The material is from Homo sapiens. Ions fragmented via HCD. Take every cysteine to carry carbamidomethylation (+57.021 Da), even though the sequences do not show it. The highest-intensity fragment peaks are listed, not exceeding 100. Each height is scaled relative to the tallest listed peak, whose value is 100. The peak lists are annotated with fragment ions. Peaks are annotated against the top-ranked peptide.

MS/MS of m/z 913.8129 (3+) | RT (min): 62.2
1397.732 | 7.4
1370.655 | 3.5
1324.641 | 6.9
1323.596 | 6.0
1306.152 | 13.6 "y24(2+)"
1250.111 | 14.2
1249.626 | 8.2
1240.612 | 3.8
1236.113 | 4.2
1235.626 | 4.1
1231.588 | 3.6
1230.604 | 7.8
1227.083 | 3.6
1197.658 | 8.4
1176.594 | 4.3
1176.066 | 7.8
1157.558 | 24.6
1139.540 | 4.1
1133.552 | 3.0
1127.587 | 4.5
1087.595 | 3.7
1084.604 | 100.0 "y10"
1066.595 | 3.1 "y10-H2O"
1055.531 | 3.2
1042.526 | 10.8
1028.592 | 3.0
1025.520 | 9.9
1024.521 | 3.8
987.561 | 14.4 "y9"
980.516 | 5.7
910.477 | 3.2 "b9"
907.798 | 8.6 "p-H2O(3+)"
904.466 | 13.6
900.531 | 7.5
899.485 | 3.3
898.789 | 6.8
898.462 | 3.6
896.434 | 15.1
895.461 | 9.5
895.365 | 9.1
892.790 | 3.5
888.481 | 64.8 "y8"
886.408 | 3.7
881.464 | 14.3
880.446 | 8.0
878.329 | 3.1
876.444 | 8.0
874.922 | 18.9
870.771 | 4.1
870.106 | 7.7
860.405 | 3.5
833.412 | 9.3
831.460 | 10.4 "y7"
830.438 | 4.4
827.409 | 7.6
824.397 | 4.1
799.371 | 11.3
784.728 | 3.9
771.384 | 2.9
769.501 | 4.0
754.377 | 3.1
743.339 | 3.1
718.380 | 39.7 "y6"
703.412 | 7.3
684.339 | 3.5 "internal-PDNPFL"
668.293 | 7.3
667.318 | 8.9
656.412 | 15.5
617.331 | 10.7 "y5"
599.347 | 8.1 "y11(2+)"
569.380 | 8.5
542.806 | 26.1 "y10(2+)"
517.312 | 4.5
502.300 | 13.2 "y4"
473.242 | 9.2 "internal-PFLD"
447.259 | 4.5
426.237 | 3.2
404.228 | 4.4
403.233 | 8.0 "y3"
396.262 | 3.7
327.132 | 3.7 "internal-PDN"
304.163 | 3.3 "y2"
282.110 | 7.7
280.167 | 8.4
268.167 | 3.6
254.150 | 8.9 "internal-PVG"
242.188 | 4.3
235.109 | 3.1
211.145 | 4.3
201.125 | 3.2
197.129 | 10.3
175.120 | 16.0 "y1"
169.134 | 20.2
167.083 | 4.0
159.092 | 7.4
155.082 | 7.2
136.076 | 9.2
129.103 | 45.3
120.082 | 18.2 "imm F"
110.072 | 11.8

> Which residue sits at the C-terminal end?
That is arginine (R).

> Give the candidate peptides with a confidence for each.
1. KTGLSPDNPFLDPCLPVGLTDVVER (prob. 99%)

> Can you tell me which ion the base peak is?
The m/z 1084.604 peak is y10, meaning the last 10 residues (PVGLTDVVER), charge 1+.

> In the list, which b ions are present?
b9.